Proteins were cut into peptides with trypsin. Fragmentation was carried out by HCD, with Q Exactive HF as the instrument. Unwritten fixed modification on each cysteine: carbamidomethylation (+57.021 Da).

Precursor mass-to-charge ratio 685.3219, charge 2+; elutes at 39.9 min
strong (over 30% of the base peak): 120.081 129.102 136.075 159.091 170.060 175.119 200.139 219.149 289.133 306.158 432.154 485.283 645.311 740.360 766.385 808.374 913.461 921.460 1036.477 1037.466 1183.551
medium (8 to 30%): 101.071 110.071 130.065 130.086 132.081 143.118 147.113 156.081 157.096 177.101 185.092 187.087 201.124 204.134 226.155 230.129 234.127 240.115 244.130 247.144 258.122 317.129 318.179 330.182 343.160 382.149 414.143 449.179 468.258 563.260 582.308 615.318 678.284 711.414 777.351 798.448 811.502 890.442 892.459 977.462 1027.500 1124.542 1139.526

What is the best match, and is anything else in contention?
* WFDIYCPNVR - 99%

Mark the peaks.
F immonium = 120.081, y8 = 1036.477, W immonium = 159.091, y6 = 808.374, Y immonium = 136.075, y1 = 175.119, y7 = 921.460, y5 = 645.311, a2 = 306.158, y9 = 1183.551, y4 = 485.283, b3 = 449.179, y4-17 = 468.258

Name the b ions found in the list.
b3.

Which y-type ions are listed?
y1, y4, y5, y6, y7, y8 and y9.

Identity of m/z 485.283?
The peak at m/z 485.283 belongs to y4, i.e. the last 4 residues (PNVR), charge 1+.

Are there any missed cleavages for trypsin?
No, none.